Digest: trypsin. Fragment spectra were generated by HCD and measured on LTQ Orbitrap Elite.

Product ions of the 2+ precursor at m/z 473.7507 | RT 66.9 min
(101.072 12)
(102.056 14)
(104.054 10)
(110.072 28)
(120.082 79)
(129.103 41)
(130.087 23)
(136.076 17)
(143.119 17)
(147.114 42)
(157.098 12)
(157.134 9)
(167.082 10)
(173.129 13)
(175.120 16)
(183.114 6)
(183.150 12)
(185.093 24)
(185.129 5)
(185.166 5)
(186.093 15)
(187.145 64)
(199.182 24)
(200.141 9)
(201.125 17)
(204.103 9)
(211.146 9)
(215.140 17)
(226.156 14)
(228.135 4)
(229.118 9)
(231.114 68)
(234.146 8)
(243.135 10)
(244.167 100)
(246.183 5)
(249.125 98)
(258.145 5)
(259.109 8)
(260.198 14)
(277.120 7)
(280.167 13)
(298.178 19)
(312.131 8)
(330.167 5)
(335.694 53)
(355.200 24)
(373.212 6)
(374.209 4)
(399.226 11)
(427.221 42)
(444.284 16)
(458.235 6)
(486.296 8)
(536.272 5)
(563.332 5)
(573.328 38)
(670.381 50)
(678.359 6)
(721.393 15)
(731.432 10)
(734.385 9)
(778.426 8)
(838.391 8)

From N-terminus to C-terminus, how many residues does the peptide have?
Peptide length = 8 residues.

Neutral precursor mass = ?
Result 945.487 Da; calc: (m/z − 1.00728) × 2.

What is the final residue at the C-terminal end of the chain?
That is lysine (K).

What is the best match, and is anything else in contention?
1) EFPSLEPK 0.99

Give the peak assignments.
244.167: y2
249.125: a2
120.082: Imm-F
335.694: y6^2
670.381: y6
427.221: internal-PSLE
147.114: y1
129.103: y1-H2O
573.328: y5
355.200: y3-H2O
185.093: internal-PS
130.087: y1-NH3
298.178: internal-PSL
201.125: internal-SL
215.140: internal-LE-CO
226.156: y2-H2O
102.056: a1
280.167: internal-PSL-H2O
173.129: internal-SL-CO
157.098: internal-PS-CO
243.135: internal-LE
167.082: internal-PS-H2O
486.296: y4
259.109: b2-H2O
277.120: b2
183.114: internal-SL-H2O
373.212: y3
330.167: internal-SLE